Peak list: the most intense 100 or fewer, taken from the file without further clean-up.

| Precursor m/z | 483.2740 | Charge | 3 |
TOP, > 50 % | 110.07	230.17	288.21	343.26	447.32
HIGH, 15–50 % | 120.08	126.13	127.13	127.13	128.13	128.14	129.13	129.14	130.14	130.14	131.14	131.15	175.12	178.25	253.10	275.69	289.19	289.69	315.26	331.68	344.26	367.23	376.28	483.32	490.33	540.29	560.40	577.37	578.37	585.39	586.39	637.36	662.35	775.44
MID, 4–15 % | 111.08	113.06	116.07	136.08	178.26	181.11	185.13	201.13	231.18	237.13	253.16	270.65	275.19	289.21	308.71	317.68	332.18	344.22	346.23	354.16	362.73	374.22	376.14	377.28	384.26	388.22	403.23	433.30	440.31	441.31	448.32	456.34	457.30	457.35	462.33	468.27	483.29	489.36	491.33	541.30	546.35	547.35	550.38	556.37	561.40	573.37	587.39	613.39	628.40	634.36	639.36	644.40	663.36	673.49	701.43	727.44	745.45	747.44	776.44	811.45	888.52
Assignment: [TMT6plex]-LFM[Oxidation]ATVHDIR (prob. 99%)
PTMs: a TMT 6/10/11-plex tag on the N-terminus and oxidation on M3
Formula: C62[13C]4H107N16[15N]O17S
Calculated monoisotopic mass: 1446.7856 Da
Mass error: +10.0 ppm
Explained intensity: 48%
Bonds covered: 8 of 9
Protein's organism: Desulfitobacterium hafniense
Observed mass: 1446.800 Da
Labelled peaks: 175.12: y1, 288.21: y2, 403.23: y3, 540.29: y4, 270.65: y4^2+, 639.36: y5, 811.45: y7, 343.26: b1, 490.33: b2, 637.36: b3, 573.37: b3-64, 644.40: b4-64, 745.45: b5-64, 315.26: a1, 462.33: a2, 110.07: Imm-H, 120.08: Imm-F, 230.17: cleaved tag, 126.13: reporter, 127.13: reporter, 127.13: reporter, 128.13: reporter, 128.14: reporter, 129.13: reporter, 129.14: reporter, 130.14: reporter, 130.14: reporter, 131.14: reporter, 131.15: reporter, 111.08: Imm-H isotope, 231.18: cleaved tag isotope, 289.21: y2 isotope, 344.26: b1 isotope, 491.33: b2 isotope, 541.30: y4 isotope

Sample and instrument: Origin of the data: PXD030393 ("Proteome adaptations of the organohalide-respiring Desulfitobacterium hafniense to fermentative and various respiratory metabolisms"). The sample was taken from Desulfitobacterium hafniense DCB-2. The sample: strain: DCB-2; material: cells; extract: OFF-Gel peptide fraction; fraction: 09. Digestion was done with trypsin. MS2 spectra: HCD, acquired on Orbitrap Fusion Lumos.